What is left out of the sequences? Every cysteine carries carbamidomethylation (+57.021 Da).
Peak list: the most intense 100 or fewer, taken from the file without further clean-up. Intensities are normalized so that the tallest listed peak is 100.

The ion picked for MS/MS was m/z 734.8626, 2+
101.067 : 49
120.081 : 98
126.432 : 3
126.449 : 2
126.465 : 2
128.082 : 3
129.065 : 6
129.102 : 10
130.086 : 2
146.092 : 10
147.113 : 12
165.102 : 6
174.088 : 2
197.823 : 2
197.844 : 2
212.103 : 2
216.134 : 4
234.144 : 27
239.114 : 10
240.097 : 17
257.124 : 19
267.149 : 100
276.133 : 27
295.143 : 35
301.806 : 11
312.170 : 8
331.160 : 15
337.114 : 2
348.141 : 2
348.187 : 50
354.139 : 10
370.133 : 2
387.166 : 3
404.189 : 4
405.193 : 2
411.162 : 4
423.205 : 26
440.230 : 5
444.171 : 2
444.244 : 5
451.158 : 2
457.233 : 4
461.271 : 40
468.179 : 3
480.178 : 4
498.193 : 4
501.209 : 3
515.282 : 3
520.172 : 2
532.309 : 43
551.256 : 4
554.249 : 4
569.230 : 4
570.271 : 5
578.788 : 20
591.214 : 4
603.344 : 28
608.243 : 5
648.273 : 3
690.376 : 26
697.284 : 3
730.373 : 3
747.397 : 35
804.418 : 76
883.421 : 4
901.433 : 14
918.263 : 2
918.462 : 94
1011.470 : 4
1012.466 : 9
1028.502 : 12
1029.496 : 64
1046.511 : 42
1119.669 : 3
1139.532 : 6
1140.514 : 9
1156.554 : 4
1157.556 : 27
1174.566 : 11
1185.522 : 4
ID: FFQQNGGSAALNSK
Est. probability: 99%
PTMs: none | Formula: C64H97N19O21 | Error: +0.0 ppm | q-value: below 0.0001 | From protein: Arf-GAP domain-containing protein (SMACR_09463, A0A8S8ZI51) | Organism: Sordaria macrospora | Order taken from the database: none
Peak labels: a2 (267.149), imm. F (120.081), y10 (918.462), y9 (804.418), y11-NH3 (1029.496), y3 (348.187), y5 (532.309), y11 (1046.511), y4 (461.271), y8 (747.397), b2 (295.143), y6 (603.344), y2 (234.144), internal FQ (276.133), y12-NH3 (1157.556), y7 (690.376), b3 (423.205), y12-H2O^2+ (578.788), internal QQ (257.124), y3-NH3 (331.160), y10-NH3 (901.433), y11-H2O (1028.502), y1 (147.113), y1-H2O (129.102), y4-NH3 (444.244), y2-H2O (216.134), internal FQQ (404.189), b4 (551.256), y8-NH3 (730.373), y5-NH3 (515.282), b5-NH3 (648.273), y1-NH3 (130.086), internal FQQ 13C (405.193)

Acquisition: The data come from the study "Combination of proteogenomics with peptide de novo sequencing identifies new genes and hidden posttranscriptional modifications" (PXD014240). Source species: Sordaria macrospora. Experimental condition: strain: R19027 (wild type); genotype: wild type; genome: PRJNA391581; material: mycelium; time: 7 days; medium: BMM liquid medium; method: trypsin digestion, pH 8. Peptides were generated by digestion with trypsin.